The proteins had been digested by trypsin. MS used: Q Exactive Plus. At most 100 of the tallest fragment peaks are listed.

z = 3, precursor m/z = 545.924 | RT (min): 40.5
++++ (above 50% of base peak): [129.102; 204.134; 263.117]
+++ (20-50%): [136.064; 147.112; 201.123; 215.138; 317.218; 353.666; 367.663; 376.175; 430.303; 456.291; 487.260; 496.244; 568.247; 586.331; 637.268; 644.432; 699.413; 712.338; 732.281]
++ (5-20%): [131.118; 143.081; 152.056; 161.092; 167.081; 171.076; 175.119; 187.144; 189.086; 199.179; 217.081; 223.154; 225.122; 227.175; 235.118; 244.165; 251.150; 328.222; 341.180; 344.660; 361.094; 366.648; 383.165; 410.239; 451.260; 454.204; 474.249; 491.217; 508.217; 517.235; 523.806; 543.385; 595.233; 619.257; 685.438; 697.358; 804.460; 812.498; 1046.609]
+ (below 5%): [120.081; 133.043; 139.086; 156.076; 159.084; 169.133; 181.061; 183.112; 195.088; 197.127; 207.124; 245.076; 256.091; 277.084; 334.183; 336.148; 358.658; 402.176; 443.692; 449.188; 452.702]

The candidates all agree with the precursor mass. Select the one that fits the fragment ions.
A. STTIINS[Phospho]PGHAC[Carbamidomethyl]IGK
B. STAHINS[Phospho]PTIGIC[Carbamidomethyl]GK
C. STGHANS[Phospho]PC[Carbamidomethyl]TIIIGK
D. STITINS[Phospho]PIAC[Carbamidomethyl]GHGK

Answer: C
Matched b and y ions by option: 4 for A, 3 for B, 12 for C and 3 for D.

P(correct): 0.99
Fragment matches: y1 = 147.112, y2 = 204.134, y3 = 317.218, y4 = 430.303, y5 = 543.385, y6 = 644.432, y7 = 804.460, y8 2+ = 451.260, b2 = 189.086, b4 = 383.165, b5 = 454.204, b6 = 568.247, y1-H2O = 129.102, b2-H2O = 171.076, b7-H3PO4 = 637.268, b8-H3PO4 2+ = 367.663, a2 = 161.092, int TII = 328.222, imm. C(cam) = 133.043